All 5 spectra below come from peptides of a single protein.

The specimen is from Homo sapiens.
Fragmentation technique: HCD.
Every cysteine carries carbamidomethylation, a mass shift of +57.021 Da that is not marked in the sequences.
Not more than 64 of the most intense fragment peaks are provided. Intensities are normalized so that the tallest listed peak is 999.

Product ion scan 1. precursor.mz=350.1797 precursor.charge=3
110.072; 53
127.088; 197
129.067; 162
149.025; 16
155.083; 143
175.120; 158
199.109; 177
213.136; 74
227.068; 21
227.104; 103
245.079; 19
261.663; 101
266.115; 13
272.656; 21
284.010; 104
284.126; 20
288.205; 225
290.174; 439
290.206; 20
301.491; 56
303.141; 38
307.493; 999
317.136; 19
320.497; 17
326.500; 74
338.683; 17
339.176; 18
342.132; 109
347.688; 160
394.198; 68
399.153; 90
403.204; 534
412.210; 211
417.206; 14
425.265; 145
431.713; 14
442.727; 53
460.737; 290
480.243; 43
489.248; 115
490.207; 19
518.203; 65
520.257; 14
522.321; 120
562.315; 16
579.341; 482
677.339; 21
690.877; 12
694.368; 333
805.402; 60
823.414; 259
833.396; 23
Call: AGPEDGPHLR
How sure: 0.99
Fragment matches:
110.07: H immonium
127.09: int. GP-CO
129.07: b2
155.08: int. GP
175.12: y1
199.11: int. PE-CO
213.14: y3++
227.07: int. ED-H2O
227.10: int. PE
245.08: int. ED
261.66: y4++
266.12: int. GPE-H2O
284.13: int. GPE
288.21: y2
290.17: y5++
307.49: y8+++
326.50: y9+++
338.68: y6-H2O++
339.18: y6-NH3++
342.13: int. PED
347.69: y6++
399.15: int. GPED
403.20: y7-H2O++
412.21: y7++
425.27: y3
460.74: y8++
480.24: y9-H2O++
489.25: y9++
522.32: y4
562.32: y5-NH3
579.34: y5
677.34: y6-NH3
694.37: y6
805.40: y7-H2O
823.41: y7

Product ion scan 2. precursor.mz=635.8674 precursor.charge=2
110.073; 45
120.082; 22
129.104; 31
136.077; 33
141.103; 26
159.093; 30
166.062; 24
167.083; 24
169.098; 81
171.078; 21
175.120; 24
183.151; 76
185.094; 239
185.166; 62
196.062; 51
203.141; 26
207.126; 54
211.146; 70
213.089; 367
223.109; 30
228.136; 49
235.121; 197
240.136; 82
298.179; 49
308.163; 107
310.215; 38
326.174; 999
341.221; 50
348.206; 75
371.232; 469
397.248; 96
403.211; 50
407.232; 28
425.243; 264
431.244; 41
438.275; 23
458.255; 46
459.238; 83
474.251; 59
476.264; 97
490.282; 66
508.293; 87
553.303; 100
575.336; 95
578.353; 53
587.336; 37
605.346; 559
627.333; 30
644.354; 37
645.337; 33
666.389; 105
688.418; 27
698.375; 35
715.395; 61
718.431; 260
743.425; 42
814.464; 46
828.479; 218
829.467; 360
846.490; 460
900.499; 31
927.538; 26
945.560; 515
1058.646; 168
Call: DPLVQLPHPAAL
How sure: 0.99
Fragment matches:
110.07: H immonium
141.10: int. PA-CO
169.10: int. PA
183.15: int. PL-CO
185.09: a2
203.14: y2
207.13: int. PH-CO
211.15: int. PL
213.09: b2
228.14: int. VQ
235.12: int. PH
240.14: int. PAA
298.18: a3
308.16: b3-H2O
310.22: int. PLV
326.17: b3
341.22: int. LVQ
348.21: int. LPH
371.23: y4
397.25: a4
403.21: int. PHPA
407.23: b4-H2O
425.24: b4
438.28: int. PLVQ
474.25: int. PHPAA
476.26: int. QLPH
508.29: y5
553.30: b5
578.35: y11++
605.35: y6
666.39: b6
718.43: y7
829.47: y8-NH3
846.49: y8
900.50: b8
945.56: y9
1058.65: y10

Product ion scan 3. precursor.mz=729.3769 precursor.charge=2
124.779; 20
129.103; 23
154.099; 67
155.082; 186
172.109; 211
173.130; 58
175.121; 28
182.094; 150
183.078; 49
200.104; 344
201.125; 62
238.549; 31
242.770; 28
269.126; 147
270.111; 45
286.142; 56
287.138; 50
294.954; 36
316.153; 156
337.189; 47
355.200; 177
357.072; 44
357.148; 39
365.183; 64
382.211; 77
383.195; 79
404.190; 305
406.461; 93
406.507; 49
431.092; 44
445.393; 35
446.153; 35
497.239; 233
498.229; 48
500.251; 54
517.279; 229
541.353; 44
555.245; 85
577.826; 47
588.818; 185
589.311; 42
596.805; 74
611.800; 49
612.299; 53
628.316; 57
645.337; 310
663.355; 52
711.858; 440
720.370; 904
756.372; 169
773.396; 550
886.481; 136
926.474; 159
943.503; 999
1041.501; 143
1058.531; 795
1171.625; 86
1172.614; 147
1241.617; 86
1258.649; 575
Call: QASLDGLQQLRDN
How sure: 0.99
Fragment matches:
172.11: a2
173.13: int. SL-CO
182.09: b2-H2O
183.08: b2-NH3
200.10: b2
201.13: int. SL
269.13: b3-H2O
270.11: b3-NH3
286.14: int. LDG
287.14: b3
316.15: int. SLD
382.21: b4-H2O
383.20: b4-NH3
404.19: y3
497.24: b5-H2O
500.25: y4-NH3
517.28: y4
555.25: b6-NH3
628.32: y5-NH3
645.34: y5
663.36: b12++
720.37: precursor-H2O++
756.37: y6-NH3
773.40: y6
886.48: y7
926.47: y8-NH3
943.50: y8
1041.50: y9-NH3
1058.53: y9
1171.63: y10
1241.62: y11-NH3
1258.65: y11

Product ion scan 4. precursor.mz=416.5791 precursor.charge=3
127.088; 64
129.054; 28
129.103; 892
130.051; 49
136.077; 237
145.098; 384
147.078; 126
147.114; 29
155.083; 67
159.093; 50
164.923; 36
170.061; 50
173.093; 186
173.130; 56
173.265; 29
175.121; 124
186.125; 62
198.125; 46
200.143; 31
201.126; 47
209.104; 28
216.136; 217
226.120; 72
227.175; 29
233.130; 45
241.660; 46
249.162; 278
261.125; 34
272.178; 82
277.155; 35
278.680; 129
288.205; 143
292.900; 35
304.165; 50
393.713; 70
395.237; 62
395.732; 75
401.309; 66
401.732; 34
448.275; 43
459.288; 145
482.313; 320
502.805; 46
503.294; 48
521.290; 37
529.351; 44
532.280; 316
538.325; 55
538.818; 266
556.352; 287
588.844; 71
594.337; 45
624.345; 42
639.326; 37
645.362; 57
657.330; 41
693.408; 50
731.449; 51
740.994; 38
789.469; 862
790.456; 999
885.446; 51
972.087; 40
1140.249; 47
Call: ATASKPYLQLR
How sure: 0.99
Fragment matches:
136.08: Y immonium
145.10: a2
155.08: b2-H2O
173.09: b2
175.12: y1
216.14: a3
226.12: b3-H2O
288.21: y2
395.24: y6++
459.29: y7++
502.81: y8++
529.35: y4
538.33: y9++
588.84: y10++
789.47: y6

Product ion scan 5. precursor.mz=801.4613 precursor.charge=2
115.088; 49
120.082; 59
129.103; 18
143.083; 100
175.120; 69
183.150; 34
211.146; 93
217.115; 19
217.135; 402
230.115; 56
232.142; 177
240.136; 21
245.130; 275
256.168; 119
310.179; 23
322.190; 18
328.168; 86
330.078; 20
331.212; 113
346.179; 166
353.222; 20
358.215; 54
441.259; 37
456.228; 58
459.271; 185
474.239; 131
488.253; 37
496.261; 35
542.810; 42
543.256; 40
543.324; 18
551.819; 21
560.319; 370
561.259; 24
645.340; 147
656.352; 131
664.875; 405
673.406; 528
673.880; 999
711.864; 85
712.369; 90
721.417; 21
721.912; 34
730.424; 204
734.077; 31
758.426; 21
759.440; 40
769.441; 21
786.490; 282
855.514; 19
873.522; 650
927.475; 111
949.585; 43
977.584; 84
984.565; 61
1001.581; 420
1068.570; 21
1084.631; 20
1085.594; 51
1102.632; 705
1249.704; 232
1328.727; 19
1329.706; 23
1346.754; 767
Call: AALPFTQSILTQVGR
How sure: 0.99
Fragment matches:
115.09: a2
120.08: F immonium
143.08: b2
175.12: y1
183.15: int. LP-CO
211.15: int. LP
217.14: int. PF-CO
230.12: int. TQ
232.14: y2
245.13: int. PF
256.17: b3
328.17: int. PFT-H2O
331.21: y3
346.18: int. PFT
353.22: b4
358.22: int. LPF
441.26: y4-H2O
459.27: y4
474.24: int. PFTQ
542.81: y10-H2O++
551.82: y10++
560.32: y5
664.88: y12-H2O++
673.41: y6
673.88: y12++
712.37: b7-NH3
721.42: y13-H2O++
721.91: y13-NH3++
730.42: y13++
786.49: y7
855.51: y8-H2O
873.52: y8
1001.58: y9
1085.59: y10-NH3
1102.63: y10
1249.70: y11
1346.75: y12

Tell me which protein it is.
TBC1 domain family member 25 (TBC1D25, Q3MII6).

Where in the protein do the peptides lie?
ATASKPYLQLR (111-121), AALPFTQSILTQVGR (161-175), AGPEDGPHLR (303-312), QASLDGLQQLRDN (504-516), DPLVQLPHPAAL (522-533).

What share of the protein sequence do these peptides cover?
9%, that is 61 of 688 residues.